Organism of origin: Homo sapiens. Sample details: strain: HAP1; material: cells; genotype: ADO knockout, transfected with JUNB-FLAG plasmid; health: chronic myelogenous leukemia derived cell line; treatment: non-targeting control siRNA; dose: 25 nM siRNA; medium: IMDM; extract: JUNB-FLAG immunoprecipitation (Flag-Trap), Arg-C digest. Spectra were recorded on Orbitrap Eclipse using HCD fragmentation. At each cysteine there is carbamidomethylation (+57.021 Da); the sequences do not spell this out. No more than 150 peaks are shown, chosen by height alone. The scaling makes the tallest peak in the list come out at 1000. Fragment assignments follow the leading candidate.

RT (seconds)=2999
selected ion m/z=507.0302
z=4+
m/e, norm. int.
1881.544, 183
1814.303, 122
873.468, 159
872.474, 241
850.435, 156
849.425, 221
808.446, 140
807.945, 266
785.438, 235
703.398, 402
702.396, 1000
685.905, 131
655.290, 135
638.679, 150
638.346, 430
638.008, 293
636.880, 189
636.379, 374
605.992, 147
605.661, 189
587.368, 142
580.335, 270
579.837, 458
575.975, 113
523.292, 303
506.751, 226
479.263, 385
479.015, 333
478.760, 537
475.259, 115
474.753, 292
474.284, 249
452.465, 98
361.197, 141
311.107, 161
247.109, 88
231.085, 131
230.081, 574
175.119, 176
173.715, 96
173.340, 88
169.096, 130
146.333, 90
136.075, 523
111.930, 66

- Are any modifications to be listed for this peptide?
  Nope.

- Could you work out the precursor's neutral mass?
  2024.092 Da. Working: subtract the proton mass 1.00728 from the m/z, then multiply by 4.

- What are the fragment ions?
  175.119  y1
523.292  y8(2+)
579.837  y9(2+)
636.379  y10(2+)
685.905  y11(2+)
807.945  y13(2+)
872.474  y14(2+)
605.661  y15(3+)
638.008  y16(3+)
478.760  y16(4+)
655.290  b6
849.425  b8-H2O
479.015  y16(4+) isotope
479.263  y16(4+) 2nd isotope
580.335  y9(2+) isotope
605.992  y15(3+) isotope
636.880  y10(2+) isotope
638.346  y16(3+) isotope
638.679  y16(3+) 2nd isotope
808.446  y13(2+) isotope
850.435  b8-H2O isotope

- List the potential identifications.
  LPAEDEVLLQKLREESR (very high, 99%)